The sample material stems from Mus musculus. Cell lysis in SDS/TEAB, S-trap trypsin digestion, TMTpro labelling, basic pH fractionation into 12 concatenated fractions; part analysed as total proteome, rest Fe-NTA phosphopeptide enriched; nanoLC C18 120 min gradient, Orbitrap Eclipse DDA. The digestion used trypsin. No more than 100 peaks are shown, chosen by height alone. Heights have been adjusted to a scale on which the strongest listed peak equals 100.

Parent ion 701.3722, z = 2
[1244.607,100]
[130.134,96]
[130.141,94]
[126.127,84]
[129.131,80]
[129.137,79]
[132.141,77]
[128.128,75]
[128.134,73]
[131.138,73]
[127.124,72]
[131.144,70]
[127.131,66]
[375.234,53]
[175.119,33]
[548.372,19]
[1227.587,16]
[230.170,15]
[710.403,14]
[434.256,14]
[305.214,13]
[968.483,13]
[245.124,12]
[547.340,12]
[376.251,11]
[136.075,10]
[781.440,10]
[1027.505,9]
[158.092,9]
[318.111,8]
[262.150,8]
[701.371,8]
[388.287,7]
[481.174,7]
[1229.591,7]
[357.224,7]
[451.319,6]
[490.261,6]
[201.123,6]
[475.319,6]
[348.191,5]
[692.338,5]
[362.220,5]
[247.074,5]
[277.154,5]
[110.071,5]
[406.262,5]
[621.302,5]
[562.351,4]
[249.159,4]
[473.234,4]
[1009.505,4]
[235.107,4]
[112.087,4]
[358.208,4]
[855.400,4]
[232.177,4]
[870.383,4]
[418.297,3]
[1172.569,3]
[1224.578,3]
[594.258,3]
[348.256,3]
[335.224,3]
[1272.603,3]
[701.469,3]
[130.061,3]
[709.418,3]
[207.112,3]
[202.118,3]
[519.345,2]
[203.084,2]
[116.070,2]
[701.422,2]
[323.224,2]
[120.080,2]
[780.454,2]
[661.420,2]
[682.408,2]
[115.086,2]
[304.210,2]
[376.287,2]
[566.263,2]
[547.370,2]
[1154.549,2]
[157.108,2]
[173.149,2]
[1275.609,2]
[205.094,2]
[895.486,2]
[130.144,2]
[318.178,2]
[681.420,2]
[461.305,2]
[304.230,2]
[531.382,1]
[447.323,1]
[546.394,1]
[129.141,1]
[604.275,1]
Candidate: (+304.21)-ELYAMDISR (confident, 99%)
Mods: a TMTpro tag on the N-terminus | Molecular formula: C55[13C]7H101N13[15N]2O19S | Error: +0.3 ppm | Share of listed intensity explained: 82% | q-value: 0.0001 | Source protein: Cordon-bleu protein-like 1 (Cobll1, Q3UMF0) | Organism: Mus musculus | Neutral mass: 1400.730 Da | Residues the ladder does not order: none
Annotation: 112.087: R-NH3 immonium; 126.127: reporter ion; 127.124: reporter ion; 127.131: reporter ion; 128.128: reporter ion; 128.134: reporter ion; 129.131: reporter ion; 129.137: reporter ion; 129.141: reporter ion; 130.134: reporter ion; 130.141: reporter ion; 130.144: reporter ion; 131.138: reporter ion; 131.144: reporter ion; 132.141: reporter ion; 136.075: Y immonium; 157.108: y1-H2O; 158.092: y1-NH3; 175.119: y1; 201.123: int(IS); 203.084: int(AM); 207.112: int(YA-CO); 235.107: int(YA); 245.124: y2-NH3; 247.074: int(MD); 249.159: int(LY-CO); 262.150: y2; 277.154: int(LY); 305.214: cleaved tag; 318.111: int(AMD); 348.191: int(LYA); 357.224: y3-H2O; 358.208: y3-NH3; 375.234: y3; 406.262: a1; 434.256: b1; 473.234: y4-NH3; 481.174: int(YAMD); 490.261: y4; 519.345: a2; 547.340: b2; 604.275: y5-NH3; 621.302: y5; 682.408: a3; 692.338: y6; 701.371: p++; 710.403: b3; 781.440: b4; 855.400: y7; 968.483: y8; 1009.505: b6-H2O; 1027.505: b6